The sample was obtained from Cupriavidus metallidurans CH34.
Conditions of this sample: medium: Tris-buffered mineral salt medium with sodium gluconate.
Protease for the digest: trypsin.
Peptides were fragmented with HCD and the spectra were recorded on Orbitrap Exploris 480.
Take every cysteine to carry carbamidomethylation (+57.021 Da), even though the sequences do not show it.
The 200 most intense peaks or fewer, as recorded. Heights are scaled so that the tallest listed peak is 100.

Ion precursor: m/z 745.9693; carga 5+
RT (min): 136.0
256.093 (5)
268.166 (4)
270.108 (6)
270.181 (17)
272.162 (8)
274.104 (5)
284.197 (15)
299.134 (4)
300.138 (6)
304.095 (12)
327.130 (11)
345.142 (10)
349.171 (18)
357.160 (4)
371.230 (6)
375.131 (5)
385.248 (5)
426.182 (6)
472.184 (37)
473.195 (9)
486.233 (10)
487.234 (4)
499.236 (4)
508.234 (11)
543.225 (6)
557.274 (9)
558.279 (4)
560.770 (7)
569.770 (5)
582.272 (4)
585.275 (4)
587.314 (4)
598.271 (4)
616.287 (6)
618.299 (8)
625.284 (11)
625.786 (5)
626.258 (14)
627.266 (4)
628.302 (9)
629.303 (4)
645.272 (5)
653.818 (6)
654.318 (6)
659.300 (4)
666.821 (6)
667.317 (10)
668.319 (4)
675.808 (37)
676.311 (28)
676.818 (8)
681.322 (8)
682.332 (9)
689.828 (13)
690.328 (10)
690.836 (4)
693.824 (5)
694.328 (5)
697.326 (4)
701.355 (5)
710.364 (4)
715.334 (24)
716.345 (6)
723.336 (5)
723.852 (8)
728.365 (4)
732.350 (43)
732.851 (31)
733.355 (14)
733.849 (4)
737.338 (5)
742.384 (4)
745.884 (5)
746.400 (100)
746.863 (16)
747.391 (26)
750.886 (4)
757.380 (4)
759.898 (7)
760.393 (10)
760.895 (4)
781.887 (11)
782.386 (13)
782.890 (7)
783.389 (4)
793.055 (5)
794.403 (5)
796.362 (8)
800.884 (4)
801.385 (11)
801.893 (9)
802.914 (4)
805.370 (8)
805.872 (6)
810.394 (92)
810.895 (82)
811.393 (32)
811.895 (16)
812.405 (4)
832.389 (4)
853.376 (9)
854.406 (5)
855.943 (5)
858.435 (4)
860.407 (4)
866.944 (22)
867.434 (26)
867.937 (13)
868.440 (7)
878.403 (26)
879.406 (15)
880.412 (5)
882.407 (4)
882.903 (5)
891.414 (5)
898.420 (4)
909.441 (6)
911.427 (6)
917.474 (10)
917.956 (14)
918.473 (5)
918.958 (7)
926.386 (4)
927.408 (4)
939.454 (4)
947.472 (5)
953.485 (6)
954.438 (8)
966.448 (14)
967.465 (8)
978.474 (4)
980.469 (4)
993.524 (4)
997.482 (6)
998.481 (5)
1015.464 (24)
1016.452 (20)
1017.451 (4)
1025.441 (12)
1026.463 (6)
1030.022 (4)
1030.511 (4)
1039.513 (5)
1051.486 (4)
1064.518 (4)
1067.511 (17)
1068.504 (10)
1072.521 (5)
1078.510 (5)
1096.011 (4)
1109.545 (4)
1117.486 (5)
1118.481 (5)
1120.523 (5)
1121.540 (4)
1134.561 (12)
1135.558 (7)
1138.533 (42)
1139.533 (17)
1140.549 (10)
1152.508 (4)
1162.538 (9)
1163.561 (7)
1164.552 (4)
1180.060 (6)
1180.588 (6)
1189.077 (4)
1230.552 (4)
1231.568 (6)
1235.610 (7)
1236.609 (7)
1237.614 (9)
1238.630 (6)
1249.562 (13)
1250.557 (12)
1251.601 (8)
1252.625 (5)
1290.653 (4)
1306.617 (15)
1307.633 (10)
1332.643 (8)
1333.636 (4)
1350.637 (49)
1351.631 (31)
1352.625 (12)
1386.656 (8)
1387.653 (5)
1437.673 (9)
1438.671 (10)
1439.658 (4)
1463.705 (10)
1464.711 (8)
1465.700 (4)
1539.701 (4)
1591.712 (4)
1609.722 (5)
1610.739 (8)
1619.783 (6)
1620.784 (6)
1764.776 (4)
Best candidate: VIATGDLTDDHVLPAMGDATLGVITSFHYSAAHDSK [firm]
Mods: none | Formula: C163H253N43O55S | Theoretical neutral mass: 3724.8043 Da | Mass error: +1.6 ppm | Explained intensity: 51% | Bonds covered: 22 of 35 | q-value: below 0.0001 | Measured neutral mass: 3724.810 Da | Order taken from the database: V1-A3, G5-D9, D10-H11, L13-A15, M16-D18, D34-K36
Interpreted peaks: 810.394 [y15++] | 810.895 [y15++ iso1] | 732.350 [y13++] | 1138.533 [b11+] | 472.184 [internal PAMGD] | 675.808 [y12++] | 811.393 [y15++ iso2] | 732.851 [y13++ iso1] | 676.311 [y12++ iso1] | 878.403 [y8+] | 1015.464 [y9+] | 715.334 [y7+] | 866.944 [y16++] | 349.171 [y3+] | 1139.533 [b11+ iso1] | 270.181 [internal LGV] | 811.895 [y15++ iso3] | 879.406 [y8+ iso1] | 284.197 [b3+] | 733.355 [y13++ iso2] | 1249.562 [y11+] | 782.386 [y14++ iso1] | 1250.557 [y11+ iso1] | 304.095 [internal MGD] | 801.385 [y15-H2O++] | 625.284 [y11++] | 508.234 [y9++] | 781.887 [y14++] | 345.142 [internal ATGD] | 486.233 [y4+] | 760.393 [b15++ iso1] | 917.474 [y17++] | 1463.705 [y13+] | 557.274 [y5+] | 1162.538 [y10+] | 628.302 [y6+] | 1237.614 [b12+] | 801.893 [y15-H2O++ iso1] | 676.818 [y12++ iso2] | 272.162 [internal TLG] | 1464.711 [y13+ iso1] | 759.898 [b15++] | 560.770 [b11-H2O++] | 782.890 [y14++ iso2] | 371.230 [internal TLGV] | 1180.060 [y23-NH3++] | 616.287 [y11-H2O++] | 1231.568 [y11-H2O+] | 300.138 [internal PAM] | 1619.783 [y15+] | 1620.784 [y15+ iso1] | 543.225 [internal PAMGDA] | 997.482 [b20++] | 911.427 [b18++] | 625.786 [y11++ iso1] | 1120.523 [b11-H2O+] | 385.248 [b4+] | 274.104 [internal TGD] | 947.472 [y27+++] | 375.131 [internal AMGD] | 723.336 [y13-H2O++] | 880.412 [y8+ iso2] | 569.770 [b11++] | 256.093 [internal TGD-H2O] | 499.236 [y9-H2O++] | 750.886 [b15-H2O++] | 487.234 [y4+ iso1] | 558.279 [y5+ iso1] | 760.895 [b15++ iso2] | 860.407 [y8-H2O+] | 858.435 [y16-NH3++] | 783.389 [y14++ iso3] | 629.303 [y6+ iso1] | 357.160 [internal PAMG] | 697.326 [y7-H2O+] | 1030.511 [y20-NH3++] | 1096.011 [y21-NH3++]